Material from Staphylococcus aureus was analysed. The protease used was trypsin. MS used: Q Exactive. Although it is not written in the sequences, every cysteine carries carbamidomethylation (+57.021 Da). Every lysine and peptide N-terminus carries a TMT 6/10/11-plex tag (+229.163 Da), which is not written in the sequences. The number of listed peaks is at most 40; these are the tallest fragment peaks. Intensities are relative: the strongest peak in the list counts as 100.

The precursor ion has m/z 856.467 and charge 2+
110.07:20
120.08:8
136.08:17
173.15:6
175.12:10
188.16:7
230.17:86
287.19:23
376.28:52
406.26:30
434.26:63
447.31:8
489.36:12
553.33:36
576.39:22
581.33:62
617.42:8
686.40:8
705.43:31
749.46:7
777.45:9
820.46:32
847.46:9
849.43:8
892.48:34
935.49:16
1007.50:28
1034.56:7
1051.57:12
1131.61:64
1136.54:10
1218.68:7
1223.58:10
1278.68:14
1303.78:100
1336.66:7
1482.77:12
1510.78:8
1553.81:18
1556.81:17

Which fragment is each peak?
376.28 = y1 | 489.36 = y2 | 576.39 = y3 | 705.43 = y4 | 820.46 = y5 | 935.49 = y6 | 1034.56 = y7 | 1131.61 = y8 | 1278.68 = y9 | 287.19 = b1 | 434.26 = b2 | 581.33 = b3 | 777.45 = b5 | 892.48 = b6 | 1007.50 = b7 | 1136.54 = b8 | 1223.58 = b9 | 1336.66 = b10 | 406.26 = a2 | 553.33 = a3 | 749.46 = a5 | 847.46 = parent-18^2+ | 120.08 = immonium F | 230.17 = intact tag

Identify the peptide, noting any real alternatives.
GFFPVDDESLK - near certain, 99%

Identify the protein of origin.
Aconitate hydratase A (acnA, P63433), residues 315 to 325.

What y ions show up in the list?
y1, y2, y3, y4, y5, y6, y7, y8 and y9.

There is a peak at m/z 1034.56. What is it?
Peak m/z 1034.56 -> y7: the last 7 residues (VDDESLK), charge 1+.